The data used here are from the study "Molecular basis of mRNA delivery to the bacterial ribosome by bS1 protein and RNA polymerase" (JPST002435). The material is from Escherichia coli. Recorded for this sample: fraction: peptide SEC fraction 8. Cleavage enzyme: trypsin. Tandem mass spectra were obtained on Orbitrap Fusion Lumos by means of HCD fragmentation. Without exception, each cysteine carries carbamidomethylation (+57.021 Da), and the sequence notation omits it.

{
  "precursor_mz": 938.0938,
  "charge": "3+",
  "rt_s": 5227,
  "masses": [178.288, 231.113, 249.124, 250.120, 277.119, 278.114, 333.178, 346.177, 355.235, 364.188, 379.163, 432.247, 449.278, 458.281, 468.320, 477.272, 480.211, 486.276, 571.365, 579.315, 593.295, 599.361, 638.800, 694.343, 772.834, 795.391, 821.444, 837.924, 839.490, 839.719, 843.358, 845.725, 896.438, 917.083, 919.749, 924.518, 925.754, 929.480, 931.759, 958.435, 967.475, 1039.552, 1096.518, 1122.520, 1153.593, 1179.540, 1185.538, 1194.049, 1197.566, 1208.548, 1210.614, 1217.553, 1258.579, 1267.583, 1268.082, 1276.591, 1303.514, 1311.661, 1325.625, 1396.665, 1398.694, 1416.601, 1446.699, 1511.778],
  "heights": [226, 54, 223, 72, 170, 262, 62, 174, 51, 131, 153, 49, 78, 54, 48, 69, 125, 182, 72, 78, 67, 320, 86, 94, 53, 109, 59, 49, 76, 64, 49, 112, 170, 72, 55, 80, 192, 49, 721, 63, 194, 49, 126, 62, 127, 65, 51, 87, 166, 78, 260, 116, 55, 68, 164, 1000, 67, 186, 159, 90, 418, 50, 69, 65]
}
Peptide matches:
1. NYTPYEGDESFLAGATEATTTLW[Dioxidation]DK: strong
Chemical formula: C124H178N28O47
Monoisotopic mass: 2811.2399 Da
Mass error: +7.0 ppm
Cleavages seen: 13 of 24
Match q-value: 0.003
Species: Escherichia coli
Residues whose order the peaks leave open: N1-Y2, P4-F11, G14-A15, W23-K25
Matched peaks:
y3+	480.211
y4+	593.295
y5+	694.343
y6+	795.391
y7+	896.438
y8+	967.475
y9+	1096.518
y10+	1197.566
y12+	1325.625
y13+	1396.665
y22++	1217.553
y23++	1268.082
y23+++	845.725
b2+	278.114
b3+	379.163
b11+	1303.514
b12+	1416.601
y22-H2O++	1208.548
a2+	250.120